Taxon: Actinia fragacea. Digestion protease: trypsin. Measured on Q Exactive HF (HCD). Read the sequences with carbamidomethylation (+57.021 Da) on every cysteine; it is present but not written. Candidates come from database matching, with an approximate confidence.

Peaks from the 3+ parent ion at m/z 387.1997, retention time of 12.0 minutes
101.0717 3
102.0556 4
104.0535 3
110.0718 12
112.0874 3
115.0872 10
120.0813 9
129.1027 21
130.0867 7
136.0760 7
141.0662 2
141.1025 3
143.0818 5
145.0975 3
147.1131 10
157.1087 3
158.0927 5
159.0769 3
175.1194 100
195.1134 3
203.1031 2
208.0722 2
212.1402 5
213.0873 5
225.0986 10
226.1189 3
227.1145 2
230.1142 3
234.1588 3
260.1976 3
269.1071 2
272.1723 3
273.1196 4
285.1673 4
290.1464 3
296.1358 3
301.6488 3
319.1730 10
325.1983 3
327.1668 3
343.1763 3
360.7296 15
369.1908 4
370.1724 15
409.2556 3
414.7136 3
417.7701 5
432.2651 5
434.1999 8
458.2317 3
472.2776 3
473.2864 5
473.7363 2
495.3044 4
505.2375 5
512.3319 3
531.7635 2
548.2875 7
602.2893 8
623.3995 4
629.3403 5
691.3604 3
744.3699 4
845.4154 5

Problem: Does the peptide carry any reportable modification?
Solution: None.

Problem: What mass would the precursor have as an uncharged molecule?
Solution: 1158.577 Da. Working: subtract the proton mass 1.00728 from the m/z, then multiply by 3.

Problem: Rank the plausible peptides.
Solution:
1. AAATTDYYKR | fairly confident

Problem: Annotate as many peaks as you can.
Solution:
mz,ion
175.1194,y1
115.0872,a2
136.0760,imm. Y
845.4154,y6
143.0818,b2
158.0927,y1-NH3
629.3403,y4
744.3699,y5
112.0874,imm. R-NH3
157.1087,y1-H2O
473.7363,y7++

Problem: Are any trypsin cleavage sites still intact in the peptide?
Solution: 1; cleavage was missed after K9.

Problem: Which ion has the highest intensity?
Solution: m/z 175.1194, ion y1, the last residue (R), charge 1+.

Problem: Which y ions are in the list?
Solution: y1, y4, y5, y6 and y7.